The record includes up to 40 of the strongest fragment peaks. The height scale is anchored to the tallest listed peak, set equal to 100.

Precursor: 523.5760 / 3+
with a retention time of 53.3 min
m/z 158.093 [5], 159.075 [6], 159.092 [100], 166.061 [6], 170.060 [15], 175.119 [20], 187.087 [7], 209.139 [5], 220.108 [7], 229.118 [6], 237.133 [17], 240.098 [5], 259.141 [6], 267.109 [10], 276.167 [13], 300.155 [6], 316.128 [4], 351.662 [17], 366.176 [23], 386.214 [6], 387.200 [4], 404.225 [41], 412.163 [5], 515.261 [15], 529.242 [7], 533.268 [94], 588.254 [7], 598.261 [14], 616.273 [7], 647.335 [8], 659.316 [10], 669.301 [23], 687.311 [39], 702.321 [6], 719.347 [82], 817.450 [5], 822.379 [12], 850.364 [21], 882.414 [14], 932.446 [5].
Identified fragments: 158.093 [y(1)-NH3]; 159.075 [internal SA]; 159.092 [imm W]; 175.119 [y(1)]; 209.139 [a(2)]; 237.133 [b(2)]; 259.141 [y(2)-NH3]; 267.109 [internal HE]; 276.167 [y(2)]; 316.128 [internal WE]; 351.662 [y(5)-NH3 2+]; 366.176 [b(3)]; 386.214 [y(3)-H2O]; 387.200 [y(3)-NH3]; 404.225 [y(3)]; 515.261 [y(4)-H2O]; 529.242 [b(4)]; 533.268 [y(4)]; 598.261 [b(5)-H2O]; 616.273 [b(5)]; 659.316 [a(6)]; 669.301 [b(6)-H2O]; 687.311 [b(6)]; 702.321 [y(5)-NH3]; 719.347 [y(5)]; 822.379 [a(7)]; 850.364 [b(7)]; 882.414 [y(6)]
Candidates:
#1 VHEYSAYWEQTR	99%
PTMs: none | Theoretical neutral mass: 1567.7056 Da | Error: +0.4 ppm | Matched intensity: 88% | Backbone bonds with an ion: 10 of 11 | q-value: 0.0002 | Precursor neutral mass: 1567.706 Da

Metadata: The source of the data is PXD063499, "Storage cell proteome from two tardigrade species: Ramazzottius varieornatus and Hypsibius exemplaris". The study covers Ramazzottius varieornatus and Hypsibius exemplaris. Sample conditions: material: storage cells; treatment: starved 48 h. Peptides were produced with trypsin as the protease. Run on Orbitrap Exploris 480, fragmented with HCD.